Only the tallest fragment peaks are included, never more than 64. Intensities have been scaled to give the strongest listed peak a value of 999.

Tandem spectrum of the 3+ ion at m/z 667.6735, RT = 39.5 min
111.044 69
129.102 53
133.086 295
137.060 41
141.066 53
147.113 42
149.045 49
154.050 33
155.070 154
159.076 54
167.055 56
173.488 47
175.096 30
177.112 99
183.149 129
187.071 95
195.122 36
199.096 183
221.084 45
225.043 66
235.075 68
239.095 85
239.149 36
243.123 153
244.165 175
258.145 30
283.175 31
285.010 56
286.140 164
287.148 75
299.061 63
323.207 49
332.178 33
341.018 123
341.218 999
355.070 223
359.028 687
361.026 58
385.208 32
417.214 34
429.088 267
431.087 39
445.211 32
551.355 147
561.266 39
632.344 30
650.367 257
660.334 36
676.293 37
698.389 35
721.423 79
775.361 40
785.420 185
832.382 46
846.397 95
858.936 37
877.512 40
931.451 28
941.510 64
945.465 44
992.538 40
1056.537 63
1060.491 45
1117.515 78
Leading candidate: ADVVW(+31.99)KDVDGVSM(+15.99)PIPPK
Estimated confidence: fairly high
Cleavages seen: 13 of 17
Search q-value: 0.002
Measured neutral mass: 1999.999 Da
Order not shown by the fragments: A1-D2, W5-D7, P14-I15
Annotation:
m/z 129.102: y(1)-H2O
m/z 147.113: y(1)
m/z 159.076: a(2)
m/z 187.071: b(2)
m/z 244.165: y(2)
m/z 258.145: a(3)
m/z 286.140: b(3)
m/z 323.207: y(3)-H2O
m/z 341.218: y(3)
m/z 385.208: b(4)
m/z 417.214: internal VVW(+31.99)
m/z 445.211: internal SM(+15.99)PI
m/z 551.355: y(5)
m/z 561.266: internal VW(+31.99)KD
m/z 698.389: y(6)
m/z 721.423: y(7)-CH4SO
m/z 785.420: y(7)
m/z 846.397: b(7)
m/z 877.512: y(9)-CH4SO
m/z 941.510: y(9)
m/z 945.465: b(8)
m/z 992.538: y(10)-CH4SO
m/z 1056.537: y(10)
m/z 1060.491: b(9)
m/z 1117.515: b(10)

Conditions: The enzyme used for digestion was trypsin. Data were collected with HCD fragmentation on Orbitrap Fusion.